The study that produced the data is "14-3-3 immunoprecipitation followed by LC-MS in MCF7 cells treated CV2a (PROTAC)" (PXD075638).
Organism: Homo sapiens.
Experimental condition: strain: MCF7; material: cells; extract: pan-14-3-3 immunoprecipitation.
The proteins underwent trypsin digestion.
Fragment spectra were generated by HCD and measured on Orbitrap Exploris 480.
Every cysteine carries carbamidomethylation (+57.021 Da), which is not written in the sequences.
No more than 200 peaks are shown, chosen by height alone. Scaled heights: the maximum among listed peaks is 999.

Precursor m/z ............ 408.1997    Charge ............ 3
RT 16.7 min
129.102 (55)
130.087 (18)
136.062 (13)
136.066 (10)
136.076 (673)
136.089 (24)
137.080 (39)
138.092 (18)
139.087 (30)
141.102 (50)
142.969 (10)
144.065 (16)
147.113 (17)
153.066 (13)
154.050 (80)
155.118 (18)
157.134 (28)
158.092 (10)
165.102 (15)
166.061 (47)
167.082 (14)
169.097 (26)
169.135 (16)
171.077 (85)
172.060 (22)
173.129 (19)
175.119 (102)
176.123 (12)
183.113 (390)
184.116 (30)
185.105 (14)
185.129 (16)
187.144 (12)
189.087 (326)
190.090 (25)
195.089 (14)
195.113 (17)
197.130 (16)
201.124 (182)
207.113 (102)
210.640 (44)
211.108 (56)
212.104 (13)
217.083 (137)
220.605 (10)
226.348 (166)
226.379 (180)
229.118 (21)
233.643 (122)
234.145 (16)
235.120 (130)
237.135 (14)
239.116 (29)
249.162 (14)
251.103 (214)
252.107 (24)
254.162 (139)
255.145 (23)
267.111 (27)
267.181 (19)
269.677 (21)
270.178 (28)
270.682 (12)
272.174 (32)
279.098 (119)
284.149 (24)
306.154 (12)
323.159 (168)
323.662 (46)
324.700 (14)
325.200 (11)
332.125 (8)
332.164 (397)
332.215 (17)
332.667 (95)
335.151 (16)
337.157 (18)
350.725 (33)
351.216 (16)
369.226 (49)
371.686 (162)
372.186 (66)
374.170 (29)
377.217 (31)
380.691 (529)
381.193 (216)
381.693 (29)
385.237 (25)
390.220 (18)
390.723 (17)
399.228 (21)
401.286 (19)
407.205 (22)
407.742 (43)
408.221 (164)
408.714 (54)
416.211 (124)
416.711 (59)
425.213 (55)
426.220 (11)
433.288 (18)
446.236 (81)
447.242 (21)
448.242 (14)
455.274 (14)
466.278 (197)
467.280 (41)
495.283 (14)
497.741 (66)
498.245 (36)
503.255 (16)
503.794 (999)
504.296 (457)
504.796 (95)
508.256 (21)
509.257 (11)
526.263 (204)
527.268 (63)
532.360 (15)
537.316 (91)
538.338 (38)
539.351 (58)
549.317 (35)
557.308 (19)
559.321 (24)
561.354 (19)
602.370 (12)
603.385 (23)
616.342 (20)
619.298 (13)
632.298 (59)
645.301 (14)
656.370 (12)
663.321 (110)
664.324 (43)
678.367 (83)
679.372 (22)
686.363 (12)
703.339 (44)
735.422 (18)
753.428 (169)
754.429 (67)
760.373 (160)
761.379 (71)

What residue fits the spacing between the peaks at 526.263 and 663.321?
The step is 137.058; histidine (H) has residue mass 137.059 and matches it.

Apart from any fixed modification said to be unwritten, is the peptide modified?
No, none to report.

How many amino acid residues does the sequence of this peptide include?
10 residues long.

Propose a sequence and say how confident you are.
#1 EVYAPHTSYR - 99%

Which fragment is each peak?
Y immonium = 136.076, Y immonium M+1 = 137.080, y1-NH3 = 158.092, y1 = 175.119, y1 M+1 = 176.123, a2 = 201.124, b2-H2O = 211.108, b2 = 229.118, internal-APH = 306.154, y5-H2O 2+ = 323.159, y5-H2O 2+ M+1 = 323.662, y5 2+ = 332.164, y5 2+ M+1 = 332.667, y6-H2O 2+ = 371.686, y6-H2O 2+ M+1 = 372.186, b3-H2O = 374.170, y6 2+ = 380.691, y6 2+ M+1 = 381.193, y6 2+ M+2 = 381.693, y3-H2O = 407.205, y7 2+ = 416.211, y7 2+ M+1 = 416.711, y3 = 425.213, y3 M+1 = 426.220, y8 2+ = 497.741, y8 2+ M+1 = 498.245, y4-H2O = 508.256, y4-H2O M+1 = 509.257, y4 = 526.263, y4 M+1 = 527.268, y5 = 663.321, y5 M+1 = 664.324, y6 = 760.373, y6 M+1 = 761.379

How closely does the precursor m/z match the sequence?
Calc. m/z 408.1999, error -0.5 ppm.

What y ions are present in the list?
y1, y3, y4, y5, y6, y7 and y8.